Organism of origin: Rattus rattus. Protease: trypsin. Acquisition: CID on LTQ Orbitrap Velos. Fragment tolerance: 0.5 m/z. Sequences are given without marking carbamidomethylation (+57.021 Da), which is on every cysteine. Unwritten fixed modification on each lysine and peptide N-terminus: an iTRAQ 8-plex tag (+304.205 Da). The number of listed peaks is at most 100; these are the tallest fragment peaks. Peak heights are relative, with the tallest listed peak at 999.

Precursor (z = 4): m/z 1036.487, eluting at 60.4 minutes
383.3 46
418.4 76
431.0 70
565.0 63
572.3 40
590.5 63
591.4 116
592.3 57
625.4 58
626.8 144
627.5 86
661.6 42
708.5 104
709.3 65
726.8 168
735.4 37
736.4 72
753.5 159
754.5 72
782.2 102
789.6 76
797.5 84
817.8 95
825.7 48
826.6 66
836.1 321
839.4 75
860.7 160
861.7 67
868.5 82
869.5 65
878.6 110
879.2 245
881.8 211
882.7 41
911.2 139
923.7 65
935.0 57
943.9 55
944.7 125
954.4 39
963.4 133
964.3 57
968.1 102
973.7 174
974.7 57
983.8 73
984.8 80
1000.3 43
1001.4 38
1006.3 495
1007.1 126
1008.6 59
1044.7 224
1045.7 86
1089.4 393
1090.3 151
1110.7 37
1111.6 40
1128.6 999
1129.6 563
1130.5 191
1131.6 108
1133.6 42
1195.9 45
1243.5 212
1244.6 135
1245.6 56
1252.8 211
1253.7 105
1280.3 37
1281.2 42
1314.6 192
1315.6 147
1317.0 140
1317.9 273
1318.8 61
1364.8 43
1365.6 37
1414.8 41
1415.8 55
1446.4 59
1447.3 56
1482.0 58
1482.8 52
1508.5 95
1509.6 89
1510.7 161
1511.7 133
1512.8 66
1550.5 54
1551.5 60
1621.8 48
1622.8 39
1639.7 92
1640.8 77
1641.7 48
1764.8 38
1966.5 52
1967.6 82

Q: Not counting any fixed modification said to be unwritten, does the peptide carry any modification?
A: No reportable modification.

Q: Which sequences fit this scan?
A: ITAAQALAHAYFAQYHDPDDEPVADPYDQSFESR
Match probability: 0.99
Other possibilities: n/a

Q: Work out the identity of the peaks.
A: 625.4 = y5; 753.5 = y6; 868.5 = y7; 1128.6 = y9; 565.0 = y9++; 1243.5 = y10; 1314.6 = y11; 1510.7 = y13; 1639.7 = y14; 1364.8 = y23++; 1446.4 = y24++; 1482.0 = y25++; 1550.5 = y26++; 418.4 = b1; 590.5 = b3; 661.6 = b4; 789.6 = b5; 860.7 = b6; 973.7 = b7; 1044.7 = b8; 591.4 = b9++; 626.8 = b10++; 1415.8 = b11; 708.5 = b11++; 782.2 = b12++; 817.8 = b13++; 881.8 = b14++; 963.4 = b15++; 1089.4 = b17++; 726.8 = b17+++; 797.5 = b19+++; 911.2 = b22+++; 1508.5 = b25++; 1006.3 = b25+++; 735.4 = y6-H2O; 736.4 = y6-NH3; 1111.6 = y9-NH3; 1621.8 = y14-H2O; 1252.8 = b10 or b20++; 754.5 = y6 13C; 861.7 = b6 13C; 974.7 = b7 13C; 1045.7 = b8 13C; 1129.6 = y9 13C; 1244.6 = y10 13C; 1315.6 = y11 13C; 1511.7 = y13 13C; 1640.8 = y14 13C

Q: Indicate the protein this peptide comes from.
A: Mitogen-activated protein kinase 14 (Mapk14, Q56A33, Rattus norvegicus), residues 297 to 330.